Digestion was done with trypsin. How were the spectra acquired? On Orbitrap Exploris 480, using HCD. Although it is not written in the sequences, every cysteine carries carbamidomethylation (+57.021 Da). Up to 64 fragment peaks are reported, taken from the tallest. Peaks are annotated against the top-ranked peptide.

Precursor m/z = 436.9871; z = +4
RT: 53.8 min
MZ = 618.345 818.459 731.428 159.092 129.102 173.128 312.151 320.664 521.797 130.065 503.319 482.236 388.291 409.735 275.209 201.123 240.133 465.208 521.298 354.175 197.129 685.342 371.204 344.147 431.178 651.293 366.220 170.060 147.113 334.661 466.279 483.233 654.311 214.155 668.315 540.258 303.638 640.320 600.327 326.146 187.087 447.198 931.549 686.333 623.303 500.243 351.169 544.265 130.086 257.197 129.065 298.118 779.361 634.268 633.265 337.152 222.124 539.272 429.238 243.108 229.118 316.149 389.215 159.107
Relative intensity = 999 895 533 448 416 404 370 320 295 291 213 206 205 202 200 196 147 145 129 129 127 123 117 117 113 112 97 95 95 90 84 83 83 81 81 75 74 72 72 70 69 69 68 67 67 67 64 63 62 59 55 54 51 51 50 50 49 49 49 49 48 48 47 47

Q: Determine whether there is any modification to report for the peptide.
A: None.

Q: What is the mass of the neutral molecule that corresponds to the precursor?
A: 1743.919 Da, which is the difference m/z − 1.00728 multiplied by 4.

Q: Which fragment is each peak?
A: 147.113 y1, 275.209 y2, 388.291 y3, 503.319 y4, 618.345 y5, 731.428 y6, 366.220 y6^2, 818.459 y7, 409.735 y7^2, 931.549 y8, 466.279 y8^2, 500.243 b4, 686.333 b5, 129.102 y1-18, 130.086 y1-17, 257.197 y2-18, 600.327 y5-18, 521.298 y9-18^2, 521.797 y9-17^2, 240.133 b2-18, 354.175 b3-18, 482.236 b4-18, 668.315 b5-18, 334.661 b5-18^2, 173.128 LS-28 internal, 201.123 LS internal, 229.118 LD internal, 243.108 NQ internal, 316.149 SLD internal, 344.147 LDD internal, 371.204 KNQ internal, 429.238 LSLD internal, 431.178 SLDD internal, 159.092 imm. W

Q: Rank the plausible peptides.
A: EKNQWQLSLDDLKK
Confidence: confident

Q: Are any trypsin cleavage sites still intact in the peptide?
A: Cleavage did not occur after K2 and K13; the total is 2.

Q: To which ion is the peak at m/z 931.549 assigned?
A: The signal at m/z 931.549 corresponds to y8, namely the last 8 residues (LSLDDLKK), charge 1+.

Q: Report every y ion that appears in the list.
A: y1, y2, y3, y4, y5, y6, y7 and y8.

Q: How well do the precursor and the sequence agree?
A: m/z calculated: 436.9862. Resulting error: +2.1 ppm.